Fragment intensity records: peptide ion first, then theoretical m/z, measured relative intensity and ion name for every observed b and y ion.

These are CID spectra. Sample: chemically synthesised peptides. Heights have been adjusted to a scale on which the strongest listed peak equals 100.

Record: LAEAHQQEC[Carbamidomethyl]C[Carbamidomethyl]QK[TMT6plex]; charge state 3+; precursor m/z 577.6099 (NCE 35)
```
185.13  8 [b2]
252.67  3 [y2 2+]
314.17  4 [b3]
325.67  1 [b6 2+]
332.69  26 [y3 2+]
376.28  97 [y1]
385.21  3 [b4]
389.70  4 [b7 2+]
412.70  58 [y4 2+]
454.22  17 [b8 2+]
477.22  19 [y5 2+]
504.33  85 [y2]
522.27  13 [b5]
534.23  52 [b9 2+]
541.25  12 [y6 2+]
605.28  16 [y7 2+]
614.25  28 [b10 2+]
650.33  9 [b6]
664.36  63 [y3]
673.81  16 [y8 2+]
678.28  45 [b11 2+]
709.33  31 [y9 2+]
773.85  100 [y10 2+]
778.38  27 [b7]
809.37  22 [y11 2+]
824.40  13 [y4]
907.43  39 [b8]
953.44  2 [y5]
1067.46  14 [b9]
1227.49  2 [b10]
```

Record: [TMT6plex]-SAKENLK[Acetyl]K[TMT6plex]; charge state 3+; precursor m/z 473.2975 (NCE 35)
```
188.64  2 [y1 2+]
258.67  1 [b3 2+]
273.69  14 [y2 2+]
317.20  3 [b1]
323.19  2 [b4 2+]
330.24  26 [y3 2+]
376.28  100 [y1]
380.21  7 [b5 2+]
387.26  12 [y4 2+]
388.24  1 [b2]
436.76  17 [b6 2+]
451.78  14 [y5 2+]
515.83  1 [y6 2+]
516.33  10 [b3]
521.81  13 [b7 2+]
546.38  74 [y2]
645.38  12 [b4]
659.47  13 [y3]
759.42  8 [b5]
773.51  2 [y4]
872.50  8 [b6]
```

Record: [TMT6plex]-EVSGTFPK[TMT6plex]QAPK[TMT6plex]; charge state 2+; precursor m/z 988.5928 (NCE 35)
```
359.21  14 [b1]
376.28  16 [y1]
458.28  14 [b2]
473.33  45 [y2]
544.37  14 [y3]
545.31  16 [b3]
563.87  18 [y6 2+]
602.33  8 [b4]
637.41  9 [y7 2+]
652.88  7 [b8 2+]
672.42  11 [y4]
703.38  50 [b5]
716.44  27 [y9 2+]
716.91  9 [b9 2+]
752.43  10 [b10 2+]
759.96  10 [y10 2+]
800.96  12 [b11 2+]
809.49  54 [y11 2+]
850.45  40 [b6]
1029.68  5 [y5]
1126.73  100 [y6]
1273.80  12 [y7]
1304.76  16 [b8]
1374.85  3 [y8]
1431.87  16 [y9]
1432.82  37 [b9]
1503.86  45 [b10]
1518.90  18 [y10]
1600.91  7 [b11]
1617.97  16 [y11]
```

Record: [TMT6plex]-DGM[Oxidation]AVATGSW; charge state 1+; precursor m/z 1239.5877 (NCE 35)
```
345.20  15 [b1]
402.22  11 [b2]
450.20  5 [y4]
521.24  11 [y5]
549.25  13 [b3]
620.30  37 [y6]
691.34  27 [y7]
719.36  90 [b5]
790.40  76 [b6]
838.38  2 [y8]
891.44  69 [b7]
895.40  51 [y9]
948.47  38 [b8]
1035.50  100 [b9]
```

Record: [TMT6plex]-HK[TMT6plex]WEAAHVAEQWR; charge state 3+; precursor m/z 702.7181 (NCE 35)
```
345.17  3 [y5 2+]
362.75  14 [b2 2+]
367.23  9 [b1]
455.79  14 [b3 2+]
463.24  9 [y7 2+]
489.26  29 [y3]
498.75  6 [y8 2+]
520.31  63 [b4 2+]
534.27  6 [y9 2+]
555.83  34 [b5 2+]
591.35  63 [b6 2+]
598.79  9 [y10 2+]
618.30  14 [y4]
659.87  100 [b7 2+]
689.34  54 [y5]
691.83  26 [y11 2+]
709.41  17 [b8 2+]
724.49  6 [b2]
744.93  31 [b9 2+]
788.40  43 [y6]
809.45  43 [b10 2+]
870.46  34 [y12 2+]
873.48  26 [b11 2+]
910.57  6 [b3]
925.46  31 [y7]
966.52  34 [b12 2+]
996.50  17 [y8]
1039.61  6 [b4]
1067.54  23 [y9]
1110.65  3 [b5]
1181.68  11 [b6]
1196.58  6 [y10]
1382.66  9 [y11]
```

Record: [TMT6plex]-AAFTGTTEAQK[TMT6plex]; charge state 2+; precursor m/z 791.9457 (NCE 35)
```
301.21  43 [b1]
372.24  64 [b2]
376.28  58 [y1]
403.23  1 [y5 2+]
504.33  36 [y2]
519.31  75 [b3]
532.79  1 [y8 2+]
575.37  96 [y3]
620.36  64 [b4]
641.85  4 [y10 2+]
677.38  26 [b5]
704.41  37 [y4]
778.43  28 [b6]
805.46  30 [y5]
879.48  21 [b7]
906.51  23 [y6]
963.53  87 [y7]
1008.52  70 [b8]
1064.58  100 [y8]
1079.56  33 [b9]
1207.62  32 [b10]
1211.65  60 [y9]
1282.68  58 [y10]
```

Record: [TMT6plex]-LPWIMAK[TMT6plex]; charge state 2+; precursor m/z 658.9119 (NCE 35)
```
343.25  29 [b1]
376.28  5 [y1]
447.31  8 [y2]
487.79  3 [y6 2+]
578.35  16 [y3]
626.39  4 [b3]
691.44  9 [y4]
739.47  6 [b4]
870.51  3 [b5]
877.52  3 [y5]
941.55  2 [b6]
974.57  100 [y6]
```

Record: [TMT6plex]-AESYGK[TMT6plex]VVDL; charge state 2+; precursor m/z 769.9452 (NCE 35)
```
301.21  2 [b1]
401.77  1 [y5 2+]
430.25  5 [b2]
517.28  3 [b3]
547.82  13 [b6 2+]
597.35  23 [b7 2+]
646.88  21 [b8 2+]
680.35  2 [b4]
704.40  100 [b9 2+]
737.37  2 [b5]
859.55  4 [y6]
1022.61  3 [y7]
1109.64  7 [y8]
1238.68  3 [y9]
```

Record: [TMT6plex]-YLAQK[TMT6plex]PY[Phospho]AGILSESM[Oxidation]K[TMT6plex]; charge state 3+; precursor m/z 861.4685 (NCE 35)
```
376.28  7 [y1]
393.23  10 [b1]
506.32  10 [b2]
523.31  3 [y2]
531.84  100 [b5 2+]
577.35  9 [b3]
580.37  1 [b6 2+]
610.34  8 [y3]
701.88  4 [b7 2+]
705.41  14 [b4]
737.40  11 [b8 2+]
739.39  4 [y4]
760.87  4 [y11 2+]
765.91  10 [b9 2+]
822.45  24 [b10 2+]
826.42  15 [y5]
878.99  34 [b11 2+]
922.51  4 [b12 2+]
939.50  23 [y6]
987.03  7 [b13 2+]
1003.53  1 [y13 2+]
1030.55  4 [b14 2+]
1039.04  11 [y14 2+]
1052.59  3 [y7]
1062.67  15 [b5]
1095.59  12 [y15 2+]
1104.06  2 [b15 2+]
1109.61  4 [y8]
1180.64  11 [y9]
1423.67  2 [y10]
1520.73  14 [y11]
```

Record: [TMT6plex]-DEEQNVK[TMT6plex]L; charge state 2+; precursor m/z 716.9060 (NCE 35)
```
345.20  14 [b1]
474.24  16 [b2]
489.36  26 [y2]
544.81  2 [y7 2+]
588.43  8 [y3]
603.28  20 [b3]
651.36  100 [b7 2+]
702.47  11 [y4]
731.34  8 [b4]
830.53  17 [y5]
845.38  16 [b5]
944.45  19 [b6]
959.57  16 [y6]
1088.61  14 [y7]
```

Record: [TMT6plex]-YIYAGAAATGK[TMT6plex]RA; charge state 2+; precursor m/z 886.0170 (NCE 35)
```
393.23  44 [b1]
452.28  1 [y7 2+]
487.80  2 [y8 2+]
506.32  45 [b2]
516.31  4 [y9 2+]
551.83  3 [y10 2+]
603.41  3 [y3]
633.36  6 [y11 2+]
660.44  11 [y4]
669.38  46 [b3]
689.90  6 [y12 2+]
740.42  41 [b4]
761.48  13 [y5]
763.44  10 [b11 2+]
797.44  48 [b5]
832.52  29 [y6]
841.49  100 [b12 2+]
868.48  67 [b6]
903.56  22 [y7]
939.51  17 [b7]
974.59  12 [y8]
1010.55  11 [b8]
1031.62  56 [y9]
1102.65  44 [y10]
1111.60  7 [b9]
1168.62  1 [b10]
1265.72  67 [y11]
1378.80  30 [y12]
1525.88  3 [b11]
```

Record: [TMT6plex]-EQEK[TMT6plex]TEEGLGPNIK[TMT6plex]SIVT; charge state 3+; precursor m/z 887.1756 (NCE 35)
```
359.21  10 [b1]
487.27  17 [b2]
502.32  2 [y7 2+]
537.81  5 [b5 2+]
550.85  5 [y8 2+]
579.36  5 [y9 2+]
602.33  41 [b6 2+]
616.31  15 [b3]
635.90  10 [y10 2+]
664.41  7 [y11 2+]
666.86  83 [b7 2+]
695.37  73 [b8 2+]
728.93  12 [y12 2+]
751.91  90 [b9 2+]
776.51  100 [y5]
780.42  85 [b10 2+]
793.45  7 [y13 2+]
828.95  29 [b11 2+]
843.98  7 [y14 2+]
942.51  20 [b13 2+]
973.57  5 [b4]
1003.63  7 [y7]
1022.61  20 [y15 2+]
1074.62  7 [b5]
1087.13  7 [y16 2+]
1100.69  32 [y8]
1121.14  7 [b14 2+]
1151.16  10 [y17 2+]
1157.71  41 [y9]
1164.65  5 [b15 2+]
1203.66  5 [b6]
1221.20  10 [b16 2+]
1270.79  5 [y10]
1327.81  15 [y11]
1332.70  7 [b7]
1389.73  5 [b8]
1456.86  10 [y12]
1502.81  10 [b9]
1559.83  10 [b10]
```